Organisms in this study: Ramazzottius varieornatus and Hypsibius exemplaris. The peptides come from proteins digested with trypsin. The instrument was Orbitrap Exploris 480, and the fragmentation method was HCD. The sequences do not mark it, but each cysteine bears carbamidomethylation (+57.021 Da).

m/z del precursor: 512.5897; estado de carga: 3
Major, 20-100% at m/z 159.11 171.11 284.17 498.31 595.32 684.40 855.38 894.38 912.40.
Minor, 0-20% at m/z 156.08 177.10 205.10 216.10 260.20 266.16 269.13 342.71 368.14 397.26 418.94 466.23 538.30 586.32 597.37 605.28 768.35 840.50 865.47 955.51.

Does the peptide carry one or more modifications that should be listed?
Yes - oxidation on M5.

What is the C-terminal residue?
The residue is lysine (K).

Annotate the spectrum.
684.40 y6 | 498.31 y4 | 284.17 y2 | 840.50 y8 | 266.16 y2-H2O | 397.26 y3 | 597.37 y5 | 205.10 b2 | 177.10 a2 | 955.51 y9 | 342.71 y6^2+

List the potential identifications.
{"FGQTM[Oxidation]DGVSVTIHK": "99%"}

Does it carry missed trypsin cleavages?
Zero.

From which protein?
Alpha/beta hydrolase fold-3 domain-containing protein (RvY_02258-1, A0A1D1UR53, Ramazzottius varieornatus), residues 99 to 112.